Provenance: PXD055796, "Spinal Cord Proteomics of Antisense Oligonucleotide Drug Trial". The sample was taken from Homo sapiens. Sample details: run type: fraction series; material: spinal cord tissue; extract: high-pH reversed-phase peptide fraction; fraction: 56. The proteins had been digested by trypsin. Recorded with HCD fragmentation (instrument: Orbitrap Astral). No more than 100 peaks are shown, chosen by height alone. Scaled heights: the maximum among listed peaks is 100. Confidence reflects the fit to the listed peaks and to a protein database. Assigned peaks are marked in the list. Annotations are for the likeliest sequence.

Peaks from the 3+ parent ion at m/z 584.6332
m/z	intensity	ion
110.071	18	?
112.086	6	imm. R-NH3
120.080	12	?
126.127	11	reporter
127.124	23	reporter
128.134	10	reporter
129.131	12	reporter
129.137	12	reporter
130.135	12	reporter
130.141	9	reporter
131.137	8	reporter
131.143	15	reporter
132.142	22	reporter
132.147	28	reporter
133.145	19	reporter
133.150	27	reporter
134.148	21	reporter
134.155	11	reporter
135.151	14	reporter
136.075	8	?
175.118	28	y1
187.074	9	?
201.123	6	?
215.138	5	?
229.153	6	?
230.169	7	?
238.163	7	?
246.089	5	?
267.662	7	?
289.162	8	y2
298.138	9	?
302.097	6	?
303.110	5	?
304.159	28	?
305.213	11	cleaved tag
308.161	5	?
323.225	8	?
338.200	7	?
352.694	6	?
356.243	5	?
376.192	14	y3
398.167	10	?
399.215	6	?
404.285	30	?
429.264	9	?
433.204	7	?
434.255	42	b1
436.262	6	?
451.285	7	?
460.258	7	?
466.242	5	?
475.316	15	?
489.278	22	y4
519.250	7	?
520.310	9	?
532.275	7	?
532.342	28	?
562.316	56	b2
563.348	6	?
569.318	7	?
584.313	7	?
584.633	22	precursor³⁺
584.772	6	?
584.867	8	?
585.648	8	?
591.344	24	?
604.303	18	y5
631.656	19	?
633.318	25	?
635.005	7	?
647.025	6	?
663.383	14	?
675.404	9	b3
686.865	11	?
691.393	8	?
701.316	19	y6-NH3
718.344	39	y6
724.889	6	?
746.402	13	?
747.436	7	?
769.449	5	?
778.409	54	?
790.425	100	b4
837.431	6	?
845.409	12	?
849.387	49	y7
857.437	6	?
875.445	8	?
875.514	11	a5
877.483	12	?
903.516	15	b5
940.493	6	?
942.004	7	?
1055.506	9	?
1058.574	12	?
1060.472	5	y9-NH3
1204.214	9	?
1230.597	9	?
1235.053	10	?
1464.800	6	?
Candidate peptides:
* [+304.2071]-EQLDIMNDLSNR	0.99
Modifications: a TMTpro tag on the N-terminus
Elemental formula: C66[13C]7H123N19[15N]2O26S
Calculated mass: 1750.8844 Da
Backbone bonds with an ion: 11 of 11
Precursor neutral mass: 1750.878 Da
Looks chimeric with: [+304.2071]-VAGMDVELTVEER/3 at m/z 584.64, with y2 304.16, y3 433.20, b2 475.32, y4 532.28, b3 532.34, y5 633.32, b4 663.38, y6 746.40, b5 778.41, y7 875.45